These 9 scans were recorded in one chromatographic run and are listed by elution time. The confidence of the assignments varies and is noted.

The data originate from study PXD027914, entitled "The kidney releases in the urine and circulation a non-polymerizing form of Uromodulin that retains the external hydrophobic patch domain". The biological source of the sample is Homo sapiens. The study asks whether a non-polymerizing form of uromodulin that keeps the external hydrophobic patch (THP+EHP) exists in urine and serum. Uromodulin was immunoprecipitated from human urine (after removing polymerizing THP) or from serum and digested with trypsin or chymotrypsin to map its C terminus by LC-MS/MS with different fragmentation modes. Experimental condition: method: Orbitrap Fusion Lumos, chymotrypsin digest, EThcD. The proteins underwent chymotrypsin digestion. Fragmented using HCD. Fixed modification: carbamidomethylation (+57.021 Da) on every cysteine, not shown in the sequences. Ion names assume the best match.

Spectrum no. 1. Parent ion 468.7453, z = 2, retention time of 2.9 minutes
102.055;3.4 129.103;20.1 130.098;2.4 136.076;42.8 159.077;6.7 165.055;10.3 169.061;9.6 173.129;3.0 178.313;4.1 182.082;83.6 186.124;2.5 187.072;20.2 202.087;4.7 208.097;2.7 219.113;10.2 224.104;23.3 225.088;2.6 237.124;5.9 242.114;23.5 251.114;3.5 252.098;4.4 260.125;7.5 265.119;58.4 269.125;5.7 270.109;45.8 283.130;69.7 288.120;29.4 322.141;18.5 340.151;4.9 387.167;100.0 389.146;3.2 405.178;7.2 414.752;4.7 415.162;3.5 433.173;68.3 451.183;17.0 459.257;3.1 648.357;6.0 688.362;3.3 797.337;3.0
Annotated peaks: no assignments
Interpretation: unidentified

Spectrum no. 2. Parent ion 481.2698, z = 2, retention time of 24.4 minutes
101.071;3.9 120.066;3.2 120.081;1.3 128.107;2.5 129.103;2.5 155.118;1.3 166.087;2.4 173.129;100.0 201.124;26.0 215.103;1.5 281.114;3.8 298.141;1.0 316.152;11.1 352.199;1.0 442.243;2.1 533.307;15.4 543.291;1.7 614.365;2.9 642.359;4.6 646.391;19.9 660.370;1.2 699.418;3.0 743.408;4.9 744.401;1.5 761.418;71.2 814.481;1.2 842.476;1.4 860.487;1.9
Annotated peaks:
| m/z | ion |
|---|---|
| 120.066 | y1 |
| 533.307 | y5 |
| 646.391 | y6 |
| 761.418 | y7 |
| 860.487 | y8 |
| 201.124 | b2 |
| 316.152 | b3 |
| 642.359 | b6 |
| 743.408 | b7 |
| 842.476 | b8 |
| 298.141 | b3-18 |
| 173.129 | a2 |
| 614.365 | a6 |
| 814.481 | a8 |
| 215.103 | VD internal |
| 442.243 | DLGR internal |
Interpretation: TVDLGRTVT
P(correct): 99%
Elemental formula: C40H72N12O15
Precursor mass error: +1.1 ppm
Share of listed intensity explained: 91%
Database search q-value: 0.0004
Protein's organism: Homo sapiens
Termini: one end was not made by the enzyme

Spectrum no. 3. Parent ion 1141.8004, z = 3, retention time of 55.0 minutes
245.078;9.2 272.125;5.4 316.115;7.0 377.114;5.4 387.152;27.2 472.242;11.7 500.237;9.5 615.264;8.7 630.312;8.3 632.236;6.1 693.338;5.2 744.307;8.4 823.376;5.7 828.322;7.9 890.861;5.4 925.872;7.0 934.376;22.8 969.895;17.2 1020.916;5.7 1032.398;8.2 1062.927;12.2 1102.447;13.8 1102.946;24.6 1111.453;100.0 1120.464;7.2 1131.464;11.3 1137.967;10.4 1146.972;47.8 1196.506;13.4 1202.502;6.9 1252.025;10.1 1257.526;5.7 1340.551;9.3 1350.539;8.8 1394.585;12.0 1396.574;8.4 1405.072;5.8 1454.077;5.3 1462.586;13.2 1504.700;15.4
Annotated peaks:
| m/z | ion |
|---|---|
| 823.376 | y7 |
| 1120.464 | y9 |
| 1257.526 | y10 |
| 1394.585 | y11 |
| 934.376 | y15^2 |
| 969.895 | y16^2 |
| 1062.927 | y18^2 |
| 1111.453 | y19^2 |
| 1146.972 | y20^2 |
| 1196.506 | y21^2 |
| 1340.551 | y23^2 |
| 1405.072 | y24^2 |
| 1462.586 | y25^2 |
| 272.125 | b3 |
| 387.152 | b4 |
| 500.237 | b5 |
| 615.264 | b6 |
| 744.307 | b7 |
| 1032.398 | b9 |
| 1131.464 | b10 |
| 1202.502 | b11 |
| 1102.447 | y19-18^2 |
| 1102.946 | y19-17^2 |
| 1137.967 | y20-18^2 |
| 1252.025 | y22-17^2 |
| 1454.077 | y25-17^2 |
| 472.242 | a5 |
| 245.078 | ED internal |
| 316.115 | AED internal |
| 377.114 | TCD internal |
Interpretation: AAEDIDECQVAPGEAPTCDHHCHNH[Oxidation]LGGFY
P(correct): 30%
Close rivals: AAEDIDECQVAPGEAPTCDHHCH[Oxidation]NHLGGFY (30%)
Same sequence; the site is what is uncertain.

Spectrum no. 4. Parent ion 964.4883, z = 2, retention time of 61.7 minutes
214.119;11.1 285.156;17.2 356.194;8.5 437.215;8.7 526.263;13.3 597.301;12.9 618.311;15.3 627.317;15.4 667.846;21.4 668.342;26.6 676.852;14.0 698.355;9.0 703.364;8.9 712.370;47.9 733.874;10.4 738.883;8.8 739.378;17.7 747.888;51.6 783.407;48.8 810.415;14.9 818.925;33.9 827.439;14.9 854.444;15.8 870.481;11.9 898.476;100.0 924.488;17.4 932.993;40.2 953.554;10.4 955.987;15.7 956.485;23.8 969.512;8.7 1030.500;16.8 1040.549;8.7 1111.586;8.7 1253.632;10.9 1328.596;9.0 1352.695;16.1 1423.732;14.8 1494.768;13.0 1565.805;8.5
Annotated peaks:
| m/z | ion |
|---|---|
| 1030.500 | y13 |
| 827.439 | b9 |
| 898.476 | b10 |
| 1253.632 | b15 |
| 627.317 | b15^2 |
| 1352.695 | b16 |
| 676.852 | b16^2 |
| 1423.732 | b17 |
| 712.370 | b17^2 |
| 1494.768 | b18 |
| 747.888 | b18^2 |
| 1565.805 | b19 |
| 783.407 | b19^2 |
| 818.925 | b20^2 |
| 854.444 | b21^2 |
| 739.378 | b8-17 |
| 810.415 | b9-17 |
| 618.311 | b15-18^2 |
| 667.846 | b16-18^2 |
| 668.342 | b16-17^2 |
| 703.364 | b17-18^2 |
| 738.883 | b18-18^2 |
| 870.481 | a10 |
| 214.119 | AAA internal |
| 285.156 | AAAA internal |
Interpretation: VGEVGARSAAPGGGSVAAAAAAM
P(correct): 90%
Elemental formula: C79H134N26O28S
Precursor mass error: +2.0 ppm
Share of listed intensity explained: 74%
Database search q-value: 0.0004
Protein's organism: Homo sapiens
Termini: one end was not made by the enzyme

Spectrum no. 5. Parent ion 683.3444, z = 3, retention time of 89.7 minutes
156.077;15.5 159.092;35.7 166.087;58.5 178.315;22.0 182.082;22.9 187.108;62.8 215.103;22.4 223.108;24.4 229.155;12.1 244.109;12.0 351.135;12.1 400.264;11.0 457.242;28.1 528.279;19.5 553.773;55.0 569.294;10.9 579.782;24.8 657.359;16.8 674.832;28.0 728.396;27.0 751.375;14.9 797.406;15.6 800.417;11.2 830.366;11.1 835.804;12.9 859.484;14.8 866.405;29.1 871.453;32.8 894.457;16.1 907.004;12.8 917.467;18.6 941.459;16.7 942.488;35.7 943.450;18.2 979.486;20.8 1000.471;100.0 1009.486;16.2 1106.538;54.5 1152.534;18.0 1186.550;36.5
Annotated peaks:
| m/z | ion |
|---|---|
| 166.087 | y1 |
| 223.108 | y2 |
| 894.457 | y8 |
| 1009.486 | y9 |
| 1106.538 | y10 |
| 553.773 | y10^2 |
| 917.467 | y18^2 |
| 215.103 | b2 |
| 800.417 | b8 |
| 871.453 | b9 |
| 942.488 | b10 |
| 187.108 | a2 |
| 569.294 | PDEKV internal |
Interpretation: DVSLAKADAAPDEKVLDSGF
P(correct): 90%
Elemental formula: C89H142N22O33
Precursor mass error: +0.2 ppm
Share of listed intensity explained: 41%
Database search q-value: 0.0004
Protein's organism: Homo sapiens
Termini: one end was not made by the enzyme

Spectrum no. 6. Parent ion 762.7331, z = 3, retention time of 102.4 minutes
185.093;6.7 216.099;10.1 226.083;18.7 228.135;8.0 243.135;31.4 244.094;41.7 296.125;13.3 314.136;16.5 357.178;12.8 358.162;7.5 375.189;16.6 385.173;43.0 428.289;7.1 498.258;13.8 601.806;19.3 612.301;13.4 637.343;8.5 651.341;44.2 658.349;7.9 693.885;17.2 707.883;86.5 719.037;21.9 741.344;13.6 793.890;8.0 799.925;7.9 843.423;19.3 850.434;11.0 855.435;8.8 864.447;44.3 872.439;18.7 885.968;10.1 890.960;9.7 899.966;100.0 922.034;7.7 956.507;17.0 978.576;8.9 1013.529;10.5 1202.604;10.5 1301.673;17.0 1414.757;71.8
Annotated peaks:
| m/z | ion |
|---|---|
| 375.189 | y3 |
| 872.439 | y8 |
| 1202.604 | b11 |
| 601.806 | b11^2 |
| 1301.673 | b12 |
| 651.341 | b12^2 |
| 1414.757 | b13 |
| 707.883 | b13^2 |
| 799.925 | b15^2 |
| 864.447 | b16^2 |
| 899.966 | b17^2 |
| 956.507 | b18^2 |
| 1013.529 | b19^2 |
| 243.135 | y2-18 |
| 357.178 | y3-18 |
| 358.162 | y3-17 |
| 855.435 | b8-18 |
| 890.960 | b17-18^2 |
| 185.093 | PS internal |
| 216.099 | NE-28 internal |
| 226.083 | NE-18 internal |
| 228.135 | IN internal |
| 244.094 | NE internal |
| 296.125 | PSE-18 internal |
| 314.136 | PSE internal |
| 385.173 | PSEA internal |
| 498.258 | PSEAI internal |
| 612.301 | PSEAIN internal |
Interpretation: VSN[Deamidated]KTEGRITDVIPSEAINEL
P(correct): 80%

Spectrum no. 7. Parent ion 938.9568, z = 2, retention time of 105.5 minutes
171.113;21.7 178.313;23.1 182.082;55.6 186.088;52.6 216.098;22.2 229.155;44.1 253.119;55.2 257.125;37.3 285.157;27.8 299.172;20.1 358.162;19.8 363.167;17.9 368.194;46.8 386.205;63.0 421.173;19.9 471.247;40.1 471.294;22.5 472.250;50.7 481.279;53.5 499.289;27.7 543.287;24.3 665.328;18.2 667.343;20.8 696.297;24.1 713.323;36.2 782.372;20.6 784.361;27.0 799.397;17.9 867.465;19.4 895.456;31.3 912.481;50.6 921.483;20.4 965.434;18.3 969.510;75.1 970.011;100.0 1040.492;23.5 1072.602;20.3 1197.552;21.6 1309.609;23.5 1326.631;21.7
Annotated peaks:
| m/z | ion |
|---|---|
| 182.082 | y1 |
| 253.119 | y2 |
| 665.328 | y7 |
| 965.434 | y10 |
| 171.113 | b2 |
| 285.157 | b3 |
| 386.205 | b4 |
| 499.289 | b5 |
| 799.397 | b8 |
| 912.481 | b9 |
| 1326.631 | b14 |
| 363.167 | y3-18 |
| 421.173 | y4-17 |
| 368.194 | b4-18 |
| 481.279 | b5-18 |
| 667.343 | b7-18 |
| 782.372 | b8-17 |
| 895.456 | b9-17 |
| 1309.609 | b14-17 |
| 471.294 | a5 |
| 186.088 | GQ internal |
| 216.098 | NT internal |
| 257.125 | GQA internal |
| 299.172 | NIA internal |
Interpretation: GINTLGENIADNGGLGQAY
P(correct): 99%
Elemental formula: C79H125N23O30
Precursor mass error: +1.5 ppm
Share of listed intensity explained: 57%
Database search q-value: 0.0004
Protein's organism: Homo sapiens
Termini: one end was not made by the enzyme

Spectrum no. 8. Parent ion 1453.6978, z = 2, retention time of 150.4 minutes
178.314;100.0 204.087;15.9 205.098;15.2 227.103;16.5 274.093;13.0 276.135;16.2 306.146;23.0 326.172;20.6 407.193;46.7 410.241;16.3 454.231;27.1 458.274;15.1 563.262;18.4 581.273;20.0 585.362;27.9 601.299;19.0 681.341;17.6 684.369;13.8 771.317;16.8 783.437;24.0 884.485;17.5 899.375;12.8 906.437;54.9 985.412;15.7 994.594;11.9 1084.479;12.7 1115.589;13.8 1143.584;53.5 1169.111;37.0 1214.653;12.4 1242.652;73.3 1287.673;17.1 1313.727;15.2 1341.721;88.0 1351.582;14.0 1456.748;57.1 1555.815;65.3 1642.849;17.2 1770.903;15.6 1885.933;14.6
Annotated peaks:
| m/z | ion |
|---|---|
| 205.098 | y1 |
| 306.146 | y2 |
| 581.273 | y4 |
| 906.437 | y7 |
| 1351.582 | y11 |
| 458.274 | b4 |
| 684.369 | b6 |
| 783.437 | b7 |
| 884.485 | b8 |
| 1143.584 | b10 |
| 1242.652 | b11 |
| 1341.721 | b12 |
| 1456.748 | b13 |
| 1555.815 | b14 |
| 1642.849 | b15 |
| 1770.903 | b16 |
| 1885.933 | b17 |
| 563.262 | y4-18 |
| 1115.589 | a10 |
| 1214.653 | a11 |
| 1313.727 | a12 |
| 227.103 | PE internal |
| 276.135 | QF internal |
| 326.172 | PEV internal |
| 454.231 | PEVQ internal |
| 601.299 | PEVQF internal |
Interpretation: ISRTPEVTCVVVDVSQDDPEVQFTW
P(correct): 99%
Elemental formula: C127H196N32O44S
Precursor mass error: +0.2 ppm
Share of listed intensity explained: 67%
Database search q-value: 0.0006
Termini: one end was not made by the enzyme

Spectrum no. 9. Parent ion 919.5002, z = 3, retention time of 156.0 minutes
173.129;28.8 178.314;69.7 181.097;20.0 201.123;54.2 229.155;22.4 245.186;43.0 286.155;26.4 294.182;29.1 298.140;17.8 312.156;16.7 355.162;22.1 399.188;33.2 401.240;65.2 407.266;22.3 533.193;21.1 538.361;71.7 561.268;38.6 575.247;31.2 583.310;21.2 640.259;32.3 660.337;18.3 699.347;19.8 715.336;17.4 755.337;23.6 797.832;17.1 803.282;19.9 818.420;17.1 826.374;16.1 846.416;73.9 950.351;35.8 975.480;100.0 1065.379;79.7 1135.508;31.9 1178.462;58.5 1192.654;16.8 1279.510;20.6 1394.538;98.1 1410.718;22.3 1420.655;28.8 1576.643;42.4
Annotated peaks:
| m/z | ion |
|---|---|
| 245.186 | y2 |
| 538.361 | y5 |
| 1410.718 | b14 |
Interpretation: GARVASVDMGPQQLPDGQSLPIPPVIL as its M+1 isotope
P(correct): 60%